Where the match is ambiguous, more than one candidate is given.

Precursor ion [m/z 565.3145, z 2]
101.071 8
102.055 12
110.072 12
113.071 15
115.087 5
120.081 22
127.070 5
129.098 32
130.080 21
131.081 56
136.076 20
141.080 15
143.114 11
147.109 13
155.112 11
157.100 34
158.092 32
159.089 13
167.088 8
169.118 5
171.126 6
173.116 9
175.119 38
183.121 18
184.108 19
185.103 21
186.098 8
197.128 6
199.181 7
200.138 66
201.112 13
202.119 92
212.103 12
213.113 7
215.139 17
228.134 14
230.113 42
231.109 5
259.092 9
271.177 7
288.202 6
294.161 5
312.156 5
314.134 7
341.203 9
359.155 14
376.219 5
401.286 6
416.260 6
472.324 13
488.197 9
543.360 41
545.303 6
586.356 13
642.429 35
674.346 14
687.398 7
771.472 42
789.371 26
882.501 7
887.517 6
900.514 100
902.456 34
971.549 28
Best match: (cam)-TAEEVAALIR
ID confidence: 85%
Could also be: nothing close
Modified residues: carbamidomethylation on the N-terminus; Formula: C48H84N14O17; Monoisotopic mass: 1128.6139 Da; Precursor error: +0.5 ppm; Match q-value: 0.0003; Protein: Pre-mRNA-processing-splicing factor 8 (PRPF8, Q6P2Q9); Location: 1841-1850; Observed mass: 1128.614 Da
Fragment assignments: y1 at 175.119 | y2 at 288.202 | y3 at 401.286 | y4 at 472.324 | y5 at 543.360 | y6 at 642.429 | y7 at 771.472 | y8 at 900.514 | y9 at 971.549 | b2 at 230.113 | b3 at 359.155 | b4 at 488.197 | y1-NH3 at 158.092 | y2-NH3 at 271.177 | y8-H2O at 882.501 | b2-H2O at 212.103 | a1 at 131.081 | a2 at 202.119 | int(EE) at 259.092 | E immonium at 102.055

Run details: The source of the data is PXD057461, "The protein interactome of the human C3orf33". The sample was prepared from Homo sapiens. Sample conditions: strain: U2OS; material: cells; genotype: stable expression of 3xFlag-tagged C3orf33; treatment: anti-Flag affinity purification; medium: DMEM high glucose with 10% FBS; extract: anti-Flag bead eluate (3xFlag peptide competition). Peptides were generated by digestion with trypsin. Which instrument? Q Exactive.